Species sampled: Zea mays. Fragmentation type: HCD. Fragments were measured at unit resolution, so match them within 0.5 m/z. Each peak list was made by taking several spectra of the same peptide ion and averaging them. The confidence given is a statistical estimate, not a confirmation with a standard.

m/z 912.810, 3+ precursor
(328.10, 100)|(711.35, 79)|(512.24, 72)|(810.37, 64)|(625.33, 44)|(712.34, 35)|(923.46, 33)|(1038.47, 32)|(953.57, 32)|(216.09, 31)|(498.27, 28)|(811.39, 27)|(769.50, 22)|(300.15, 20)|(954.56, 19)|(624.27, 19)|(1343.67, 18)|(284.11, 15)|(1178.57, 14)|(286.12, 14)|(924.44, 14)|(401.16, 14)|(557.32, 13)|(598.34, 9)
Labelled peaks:
624.27 → y5
711.35 → y6 +S
810.37 → y7 +V
923.46 → y8 +I
1038.47 → y9 +D
1343.67 → y12 +FGT
328.10 → b3 +DVL
512.24 → b5 +IA
625.33 → b6 +L
953.57 → b9 +SQI
1178.57 → y11-H2O
769.50 → y14-H2O^2
300.15 → a3
811.39 → y7+i
924.44 → y8+i
954.56 → b9+i
Peptide call: DVLIALSQIIDPDFGTDIVSC(+57.02)GFIK
Probability correct: 99%
Could also be: nothing close
Mods: carbamidomethylation on C21 | Calculated monoisotopic mass: 2735.4092 Da | Share of listed intensity explained: 79% | Stretches of unproven order: D1-L3, I4-A5, S7-I9, I10-D13, F14-T16, C21-K25